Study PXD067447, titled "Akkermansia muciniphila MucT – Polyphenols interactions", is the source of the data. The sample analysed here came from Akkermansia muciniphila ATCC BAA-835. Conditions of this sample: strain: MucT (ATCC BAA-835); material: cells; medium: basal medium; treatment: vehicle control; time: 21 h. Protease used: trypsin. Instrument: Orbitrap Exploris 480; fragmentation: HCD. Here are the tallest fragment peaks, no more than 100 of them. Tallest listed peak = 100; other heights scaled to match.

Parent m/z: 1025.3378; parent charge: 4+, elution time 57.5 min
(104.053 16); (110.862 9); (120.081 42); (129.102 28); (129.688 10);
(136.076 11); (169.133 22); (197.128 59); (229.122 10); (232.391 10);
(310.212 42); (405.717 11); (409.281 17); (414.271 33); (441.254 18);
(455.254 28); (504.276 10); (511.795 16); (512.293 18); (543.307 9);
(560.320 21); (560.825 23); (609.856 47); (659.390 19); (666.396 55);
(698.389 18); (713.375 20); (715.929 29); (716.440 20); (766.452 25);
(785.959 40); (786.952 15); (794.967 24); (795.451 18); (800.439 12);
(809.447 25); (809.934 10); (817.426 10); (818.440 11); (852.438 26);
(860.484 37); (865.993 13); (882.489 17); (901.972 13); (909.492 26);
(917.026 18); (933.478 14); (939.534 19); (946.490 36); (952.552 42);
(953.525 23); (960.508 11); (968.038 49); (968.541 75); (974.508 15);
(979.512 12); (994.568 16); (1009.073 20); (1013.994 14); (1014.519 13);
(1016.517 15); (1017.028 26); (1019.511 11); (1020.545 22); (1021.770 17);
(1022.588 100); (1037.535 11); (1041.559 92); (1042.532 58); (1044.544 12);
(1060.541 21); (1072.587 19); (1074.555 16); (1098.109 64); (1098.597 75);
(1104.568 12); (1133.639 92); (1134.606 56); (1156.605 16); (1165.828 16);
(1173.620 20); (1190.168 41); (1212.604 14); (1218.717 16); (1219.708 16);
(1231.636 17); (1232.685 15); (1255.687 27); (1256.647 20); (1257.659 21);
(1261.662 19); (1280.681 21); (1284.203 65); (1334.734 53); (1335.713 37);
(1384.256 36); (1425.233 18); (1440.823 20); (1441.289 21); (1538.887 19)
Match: VKHSGGFPVIPVIVTGMLALFGFLGYQILKDKEEPVAK (very likely)
Precursor error: +10.5 ppm; Cleavages seen: 22 of 37; Species: Akkermansia muciniphila; Residues the ladder does not order: V1-K2, H3-F7, G25-D31, K32-E33, P35-K38
Peak labels: 104.053 -> imm(M); 120.081 -> imm(F); 129.102 -> y1-H2O; 136.076 -> imm(Y); 169.133 -> int. PV-CO; 197.128 -> int. PV; 310.212 -> int. PVI; 405.717 -> b8^2; 409.281 -> int. VIPV; 414.271 -> y4; 455.254 -> b9^2; 511.795 -> b10^2; 512.293 -> b10^2 M+1; 543.307 -> y5; 560.320 -> b11^2; 560.825 -> b11^2 M+1; 609.856 -> b12^2; 666.396 -> b13^2; 713.375 -> b7; 715.929 -> b14^2; 766.452 -> b15^2; 785.959 -> b16-H2O^2; 794.967 -> b16^2; 800.439 -> y7; 809.447 -> y14^2; 860.484 -> b17^2; 865.993 -> y15^2; 909.492 -> b9; 917.026 -> b18^2; 939.534 -> y16^2; 952.552 -> b19^2; 968.038 -> y17^2; 968.541 -> y36^4; 1009.073 -> b20^2; 1022.588 -> b10; 1041.559 -> y18^2; 1098.109 -> y19^2; 1133.639 -> y20^2; 1190.168 -> y21^2; 1218.717 -> b12; 1232.685 -> b24-NH3^2; 1255.687 -> y22^2; 1284.203 -> y23^2; 1334.734 -> y24^2; 1384.256 -> y25^2; 1440.823 -> y26^2; 1538.887 -> y28^2